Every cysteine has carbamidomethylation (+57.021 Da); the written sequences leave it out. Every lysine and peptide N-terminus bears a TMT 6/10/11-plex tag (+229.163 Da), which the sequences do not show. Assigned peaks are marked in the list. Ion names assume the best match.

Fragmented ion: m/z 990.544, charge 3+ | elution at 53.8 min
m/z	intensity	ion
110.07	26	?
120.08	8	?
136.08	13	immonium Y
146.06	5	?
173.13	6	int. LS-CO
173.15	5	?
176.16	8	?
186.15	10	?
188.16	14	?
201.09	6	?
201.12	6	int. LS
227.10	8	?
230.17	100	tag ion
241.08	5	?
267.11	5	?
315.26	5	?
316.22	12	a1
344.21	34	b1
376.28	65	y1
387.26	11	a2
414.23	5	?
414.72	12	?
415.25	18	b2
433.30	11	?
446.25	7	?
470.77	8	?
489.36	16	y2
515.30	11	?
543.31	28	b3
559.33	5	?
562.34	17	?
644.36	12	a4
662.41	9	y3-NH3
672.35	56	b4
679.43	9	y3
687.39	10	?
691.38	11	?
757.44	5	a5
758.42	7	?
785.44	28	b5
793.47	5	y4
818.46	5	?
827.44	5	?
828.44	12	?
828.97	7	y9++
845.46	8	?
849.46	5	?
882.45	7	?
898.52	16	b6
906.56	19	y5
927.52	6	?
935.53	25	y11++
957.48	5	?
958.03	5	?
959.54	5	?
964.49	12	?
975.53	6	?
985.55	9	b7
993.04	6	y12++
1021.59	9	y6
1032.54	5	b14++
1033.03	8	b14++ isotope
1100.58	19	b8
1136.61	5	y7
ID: NAQEILSDNVYKDDLNW(+3.99)LK
Posterior probability: 0.90
Could also be: none in contention
Modified residues: oxidation to kynurenine on W17
Molecular formula: C124[13C]12H216N29[15N]3O41
Source protein: Nebulin (Neb, A0A571BF58)
Location: 5313-5331
Species: Mus musculus
Observed mass: 2968.610 Da
Order taken from the database: N9-V10, Y11-K12

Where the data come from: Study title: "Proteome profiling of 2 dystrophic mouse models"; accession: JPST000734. Taxonomy: Mus musculus. Conditions of this sample: strain: C57BL/6 background; material: tibialis anterior muscle; health: mixed: healthy and Duchenne muscular dystrophy models; time: 80 weeks of age; multiplexed genotypes: wild type, mdx, mdx52 (3 mice each); fraction: IEF fraction 25. The proteins underwent trypsin digestion. MS/MS on Q Exactive, fragmentation by HCD.